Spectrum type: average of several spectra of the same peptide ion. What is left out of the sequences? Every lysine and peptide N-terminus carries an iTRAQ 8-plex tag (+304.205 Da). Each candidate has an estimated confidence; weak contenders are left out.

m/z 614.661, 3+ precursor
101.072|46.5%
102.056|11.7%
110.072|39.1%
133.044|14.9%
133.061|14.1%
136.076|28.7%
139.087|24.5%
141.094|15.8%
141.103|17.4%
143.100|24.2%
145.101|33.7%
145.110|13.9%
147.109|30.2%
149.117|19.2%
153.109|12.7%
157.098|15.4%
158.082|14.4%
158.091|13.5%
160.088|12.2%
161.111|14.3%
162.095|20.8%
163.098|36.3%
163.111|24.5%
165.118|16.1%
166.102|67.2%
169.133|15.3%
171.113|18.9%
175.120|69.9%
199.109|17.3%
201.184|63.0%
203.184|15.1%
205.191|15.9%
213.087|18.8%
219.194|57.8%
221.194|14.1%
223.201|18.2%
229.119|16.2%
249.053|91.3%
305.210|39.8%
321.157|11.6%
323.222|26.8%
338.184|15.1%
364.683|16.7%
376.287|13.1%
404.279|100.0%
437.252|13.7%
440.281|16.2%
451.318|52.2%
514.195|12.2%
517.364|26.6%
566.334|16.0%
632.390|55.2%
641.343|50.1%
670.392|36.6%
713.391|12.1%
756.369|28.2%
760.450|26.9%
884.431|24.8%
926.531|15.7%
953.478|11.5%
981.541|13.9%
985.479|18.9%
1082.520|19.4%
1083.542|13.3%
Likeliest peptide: VLDQPTQDGFVYR, probability 0.99
Mods: only the fixed ones | Formula: C76[13C]7H128N21[15N]O25 | Monoisotopic mass: 1840.9626 Da | Share of listed intensity explained: 36% | Bonds covered: 11 of 12 | Taxon: Escherichia coli | Order not shown by the fragments: G9-F10
Peak labels: 175.120 -> y1 +R, 338.184 -> y2 +Y, 437.252 -> y3 +V, 641.343 -> y5 +GF, 756.369 -> y6 +D, 884.431 -> y7 +Q, 985.479 -> y8 +T, 1082.520 -> y9 +P, 404.279 -> b1 +V, 517.364 -> b2 +L, 632.390 -> b3 +D, 760.450 -> b4 +Q, 158.091 -> y1-NH3, 321.157 -> y2-NH3, 376.287 -> a1, 101.072 -> imm Q, 136.076 -> imm Y, 305.210 -> whole tag, 1083.542 -> y9 isotope

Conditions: The sample comes from Escherichia coli. Fragmented by HCD.